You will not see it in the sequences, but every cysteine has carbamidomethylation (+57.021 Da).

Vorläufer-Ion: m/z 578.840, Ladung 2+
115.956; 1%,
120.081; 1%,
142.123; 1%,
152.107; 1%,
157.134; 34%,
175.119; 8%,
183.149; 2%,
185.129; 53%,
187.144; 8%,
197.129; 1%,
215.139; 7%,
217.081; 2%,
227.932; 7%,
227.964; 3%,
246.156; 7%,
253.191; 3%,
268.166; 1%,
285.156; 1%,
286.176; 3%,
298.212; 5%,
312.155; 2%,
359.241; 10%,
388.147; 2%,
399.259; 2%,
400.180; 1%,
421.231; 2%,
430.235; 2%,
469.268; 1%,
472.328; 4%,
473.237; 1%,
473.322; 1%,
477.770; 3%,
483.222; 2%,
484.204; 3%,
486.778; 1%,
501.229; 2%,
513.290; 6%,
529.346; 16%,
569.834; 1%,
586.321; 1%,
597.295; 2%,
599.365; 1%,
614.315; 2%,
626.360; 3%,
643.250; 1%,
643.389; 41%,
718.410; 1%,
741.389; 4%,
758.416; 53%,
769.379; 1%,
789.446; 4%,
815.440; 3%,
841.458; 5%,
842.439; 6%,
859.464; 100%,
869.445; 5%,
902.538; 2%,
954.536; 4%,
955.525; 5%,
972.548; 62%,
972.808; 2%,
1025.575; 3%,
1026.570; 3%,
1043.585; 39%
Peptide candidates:
- IALTDNGLIAR, 0.99
Modified residues: none
Chemical formula: C50H89N15O16
Calculated monoisotopic mass: 1155.6612 Da
Source protein: Large ribosomal subunit protein uL30 (Rpl7, A0AAX6SSA0)
Annotation: y8+ 859.464, y9+ 972.548, y7+ 758.416, b2+ 185.129, y6+ 643.389, y10+ 1043.585, a2+ 157.134, y5+ 529.346, y3+ 359.241, y1+ 175.119, int. LT-CO 187.144, int. LT 215.139, y2+ 246.156, y8-NH3+ 842.439, y10-H2O++ 513.290, y8-H2O+ 841.458, y9-NH3+ 955.525, b3+ 298.212, y9-H2O+ 954.536, y4+ 472.328, y7-NH3+ 741.389, y9-H2O++ 477.770, y10-H2O+ iso1 1026.570, y6-NH3+ 626.360, y10-H2O+ 1025.575, int. ALT 286.176, b4+ 399.259, int. TDNG 388.147, y8++ 430.235, int. TD 217.081, y8-H2O++ 421.231, int. LT-H2O 197.129, p-H2O++ 569.834, int. NGL 285.156, y9++ 486.778, int. DNGL 400.180, int. ALT-H2O 268.166

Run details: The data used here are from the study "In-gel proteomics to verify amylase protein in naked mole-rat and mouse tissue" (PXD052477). Species listed for the study: Mus musculus and Heterocephalus glaber. Sample details: extract: in-gel tryptic digest. Digestion protease: trypsin. Mass spectrometer: Orbitrap Exploris 480. Fragmentation method: HCD.